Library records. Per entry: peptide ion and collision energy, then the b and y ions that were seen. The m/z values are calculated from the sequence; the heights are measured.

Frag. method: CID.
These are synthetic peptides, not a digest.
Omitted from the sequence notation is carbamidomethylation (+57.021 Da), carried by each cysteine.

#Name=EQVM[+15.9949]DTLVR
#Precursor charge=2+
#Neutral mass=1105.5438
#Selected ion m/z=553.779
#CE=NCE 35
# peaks
932.439 / 5 "b8"
849.450 / 36 "y7"
833.371 / 3 "b7"
750.381 / 82 "y6"
720.287 / 1 "b6"
619.239 / 2 "b5"
603.346 / 100 "y5"
504.212 / 7 "b4"
489.258 / 7 "y8²⁺"
488.319 / 28 "y4"
425.229 / 86 "y7²⁺"
387.271 / 40 "y3"
375.694 / 5 "y6²⁺"
357.177 / 2 "b3"
274.187 / 52 "y2"
258.108 / 7 "b2"
175.119 / 43 "y1"

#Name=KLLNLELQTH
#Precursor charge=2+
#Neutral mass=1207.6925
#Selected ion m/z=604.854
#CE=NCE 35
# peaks
1080.605 / 11 "y9"
1053.630 / 18 "b9"
967.521 / 31 "y8"
952.583 / 9 "b8"
854.437 / 10 "y7"
824.524 / 5 "b7"
740.394 / 7 "y6"
711.440 / 8 "b6"
627.310 / 9 "y5"
582.397 / 9 "b5"
540.806 / 2 "y9²⁺"
527.319 / 2 "b9²⁺"
498.267 / 9 "y4"
484.264 / 100 "y8²⁺"
469.313 / 2 "b4"
385.183 / 2 "y3"
355.270 / 2 "b3"
257.124 / 4 "y2"
242.186 / 2 "b2"

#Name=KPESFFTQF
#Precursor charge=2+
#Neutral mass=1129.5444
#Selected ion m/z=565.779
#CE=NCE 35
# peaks
1002.457 / 1 "y8"
965.473 / 69 "b8"
905.404 / 4 "y7"
837.414 / 47 "b7"
776.361 / 4 "y6"
736.366 / 59 "b6"
689.329 / 3 "y5"
589.298 / 16 "b5"
542.261 / 25 "y4"
483.240 / 100 "b8²⁺"
442.230 / 7 "b4"
419.211 / 15 "b7²⁺"
395.193 / 18 "y3"
368.687 / 3 "b6²⁺"
355.198 / 10 "b3"
295.153 / 5 "b5²⁺"
294.145 / 16 "y2"
226.155 / 6 "b2"
166.086 / 20 "y1"

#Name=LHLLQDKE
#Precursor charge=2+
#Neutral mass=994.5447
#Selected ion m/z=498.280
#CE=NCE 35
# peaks
882.468 / 2 "y7"
848.499 / 11 "b7"
745.409 / 100 "y6"
720.404 / 22 "b6"
632.325 / 37 "y5"
605.377 / 15 "b5"
519.241 / 8 "y4"
477.318 / 12 "b4"
441.738 / 55 "y7²⁺"
424.753 / 10 "b7²⁺"
391.182 / 9 "y3"
373.208 / 3 "y6²⁺"
364.234 / 43 "b3"
316.666 / 1 "y5²⁺"
276.155 / 11 "y2"
251.150 / 74 "b2"
148.060 / 2 "y1"

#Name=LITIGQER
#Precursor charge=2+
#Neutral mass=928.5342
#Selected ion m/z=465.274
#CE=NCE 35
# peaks
816.457 / 1 "y7"
703.373 / 100 "y6"
602.326 / 18 "y5"
498.329 / 1 "b5"
489.242 / 36 "y4"
441.307 / 7 "b4"
432.220 / 4 "y3"
408.732 / 1 "y7²⁺"
352.190 / 15 "y6²⁺"
328.223 / 12 "b3"
304.162 / 2 "y2"
227.175 / 32 "b2"

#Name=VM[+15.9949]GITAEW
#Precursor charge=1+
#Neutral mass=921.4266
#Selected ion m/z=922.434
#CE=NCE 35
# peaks
823.365 / 3 "y7"
718.344 / 100 "b7"
676.330 / 18 "y6"
619.309 / 11 "y5"
589.301 / 43 "b6"
518.264 / 8 "b5"
506.225 / 11 "y4"
417.217 / 12 "b4"
334.140 / 4 "y2"
304.133 / 3 "b3"

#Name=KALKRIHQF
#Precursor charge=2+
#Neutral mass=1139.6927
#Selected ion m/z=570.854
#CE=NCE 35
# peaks
1012.605 / 8 "y8"
941.568 / 13 "y7"
847.562 / 50 "b7"
828.484 / 31 "y6"
710.504 / 21 "b6"
700.389 / 25 "y5"
597.419 / 12 "b5"
544.288 / 34 "y4"
506.806 / 54 "y8²⁺"
488.314 / 100 "b8²⁺"
471.288 / 27 "y7²⁺"
441.318 / 14 "b4"
431.204 / 15 "y3"
424.285 / 22 "b7²⁺"
414.746 / 11 "y6²⁺"
313.223 / 8 "b3"
294.145 / 12 "y2"
221.163 / 1 "b4²⁺"
200.139 / 3 "b2"
166.086 / 1 "y1"

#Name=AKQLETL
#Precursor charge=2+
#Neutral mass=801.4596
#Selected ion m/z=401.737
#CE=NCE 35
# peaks
731.430 / 3 "y6"
671.372 / 66 "b6"
603.335 / 47 "y5"
570.325 / 98 "b5"
475.276 / 10 "y4"
441.282 / 100 "b4"
366.219 / 2 "y6²⁺"
362.192 / 67 "y3"
336.190 / 14 "b6²⁺"
328.198 / 11 "b3"
233.150 / 90 "y2"
200.139 / 28 "b2"
132.102 / 26 "y1"